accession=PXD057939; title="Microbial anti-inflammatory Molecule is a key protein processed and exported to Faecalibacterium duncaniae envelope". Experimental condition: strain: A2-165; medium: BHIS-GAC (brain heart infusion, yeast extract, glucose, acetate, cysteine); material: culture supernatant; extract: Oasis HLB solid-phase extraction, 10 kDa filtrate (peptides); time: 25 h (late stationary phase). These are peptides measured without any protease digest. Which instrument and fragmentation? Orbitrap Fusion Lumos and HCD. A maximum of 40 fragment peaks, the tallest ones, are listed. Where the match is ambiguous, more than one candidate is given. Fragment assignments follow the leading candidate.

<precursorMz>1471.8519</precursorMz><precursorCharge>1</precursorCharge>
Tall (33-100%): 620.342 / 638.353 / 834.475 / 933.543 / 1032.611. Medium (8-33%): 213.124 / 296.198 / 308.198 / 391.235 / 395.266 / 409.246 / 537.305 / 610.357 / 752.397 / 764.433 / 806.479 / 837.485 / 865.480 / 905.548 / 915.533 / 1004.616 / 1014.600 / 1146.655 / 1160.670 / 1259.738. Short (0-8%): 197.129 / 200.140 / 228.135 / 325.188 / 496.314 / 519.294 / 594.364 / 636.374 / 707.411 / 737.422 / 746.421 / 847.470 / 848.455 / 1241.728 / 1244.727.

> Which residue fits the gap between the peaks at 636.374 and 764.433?
Subtraction gives 128.059, which matches the residue mass of glutamine (Q) (128.059).

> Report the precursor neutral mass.
Take the m/z, subtract 1.00728, multiply what remains by 1, and you get 1470.845 Da.

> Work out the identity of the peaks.
  213.124 y2
  1244.727 y12
  228.135 b2
  325.188 b3
  636.374 b6
  764.433 b7
  865.480 b8
  1160.670 b11
  1259.738 b12
  1032.611 y10-H2O
  746.421 b7-H2O
  847.470 b8-H2O
  848.455 b8-NH3
  1241.728 b12-H2O
  200.140 a2
  837.485 a8
  296.198 int. PVV
  308.198 int. IPP
  395.266 int. PVVV
  409.246 int. PPLT
  537.305 int. PPLTQ
  638.353 int. PPLTQT

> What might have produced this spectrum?
NIPPLTQTPVVVPP
Assignment confidence: near certain, 99%

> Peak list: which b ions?
b2, b3, b6, b7, b8, b11 and b12.

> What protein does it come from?
Beta-casein (CSN2, P02666, Bos taurus), residues 88 to 101.

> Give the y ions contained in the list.
y2 and y12.

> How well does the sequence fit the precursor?
The calculated value is m/z 1471.8519, and the resulting error is 0.0 ppm.